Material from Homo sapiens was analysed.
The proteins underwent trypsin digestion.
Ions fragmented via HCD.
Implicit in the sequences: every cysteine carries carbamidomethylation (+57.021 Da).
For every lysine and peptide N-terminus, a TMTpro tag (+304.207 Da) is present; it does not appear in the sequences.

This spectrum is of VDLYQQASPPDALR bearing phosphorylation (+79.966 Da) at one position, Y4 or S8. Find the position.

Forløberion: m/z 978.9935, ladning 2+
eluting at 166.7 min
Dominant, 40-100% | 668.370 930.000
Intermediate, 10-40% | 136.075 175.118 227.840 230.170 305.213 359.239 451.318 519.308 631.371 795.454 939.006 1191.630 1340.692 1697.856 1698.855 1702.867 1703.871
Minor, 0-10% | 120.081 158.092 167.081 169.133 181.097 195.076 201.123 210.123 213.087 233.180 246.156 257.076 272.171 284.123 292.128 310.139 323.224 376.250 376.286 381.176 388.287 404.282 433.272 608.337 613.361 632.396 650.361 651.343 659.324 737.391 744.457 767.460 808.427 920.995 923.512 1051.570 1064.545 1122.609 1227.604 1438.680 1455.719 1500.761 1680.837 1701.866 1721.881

The ions b4 at 795.454, b5 at 923.512 and b6 at 1051.570 fit S8 and not Y4. Assigned site S8: VDLYQQAS(+79.97)PPDALR.

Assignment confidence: confident
Assigned peaks:
- 175.118: y1
- 359.239: y3
- 668.370: y6
- 1438.680: y12
- 404.282: b1
- 519.308: b2
- 632.396: b3
- 795.454: b4
- 923.512: b5
- 1051.570: b6
- 1122.609: b7
- 158.092: y1-NH3
- 650.361: y6-H2O
- 651.343: y6-NH3
- 737.391: y7-H3PO4
- 808.427: y8-H3PO4
- 1064.545: y10-H3PO4
- 1227.604: y11-H3PO4
- 1340.692: y12-H3PO4
- 1455.719: y13-H3PO4
- 1191.630: b8-H3PO4
- 1500.761: b11-H3PO4
- 376.286: a1
- 767.460: a4
- 930.000: parent-H3PO4++
- 213.087: internal PD
- 284.123: internal PDA
- 292.128: internal YQ
- 310.139: internal PPD
- 381.176: internal PPDA
- 136.075: imm. Y
- 305.213: whole tag